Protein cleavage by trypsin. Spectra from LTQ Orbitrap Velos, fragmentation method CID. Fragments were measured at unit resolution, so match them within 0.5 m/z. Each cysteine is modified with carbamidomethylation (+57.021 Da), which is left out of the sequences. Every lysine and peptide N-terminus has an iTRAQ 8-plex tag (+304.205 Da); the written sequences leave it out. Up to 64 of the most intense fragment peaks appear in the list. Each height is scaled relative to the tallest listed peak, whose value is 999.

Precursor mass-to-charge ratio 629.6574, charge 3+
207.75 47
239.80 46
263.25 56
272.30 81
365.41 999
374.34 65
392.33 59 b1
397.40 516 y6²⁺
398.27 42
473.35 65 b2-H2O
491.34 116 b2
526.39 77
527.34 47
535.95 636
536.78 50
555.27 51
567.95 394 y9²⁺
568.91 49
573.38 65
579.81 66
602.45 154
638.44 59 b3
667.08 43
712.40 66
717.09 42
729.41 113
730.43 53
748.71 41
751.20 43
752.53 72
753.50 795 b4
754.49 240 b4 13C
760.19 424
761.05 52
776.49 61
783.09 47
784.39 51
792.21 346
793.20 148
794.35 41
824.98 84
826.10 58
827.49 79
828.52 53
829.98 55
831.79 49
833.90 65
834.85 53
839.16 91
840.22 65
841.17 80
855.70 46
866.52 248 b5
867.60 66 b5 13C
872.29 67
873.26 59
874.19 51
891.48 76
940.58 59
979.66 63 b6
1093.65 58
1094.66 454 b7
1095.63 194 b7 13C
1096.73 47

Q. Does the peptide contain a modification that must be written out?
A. Yes. Mods: oxidation on M11.

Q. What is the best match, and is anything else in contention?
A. SVFDILDGEEM(ox)RR (99%)

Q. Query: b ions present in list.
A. b1, b2, b3, b4, b5, b6 and b7.

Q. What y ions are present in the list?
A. y6 and y9.

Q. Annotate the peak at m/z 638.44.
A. The peak at m/z 638.44 is the ion b3, which here means the first 3 residues (SVF), charge 1+.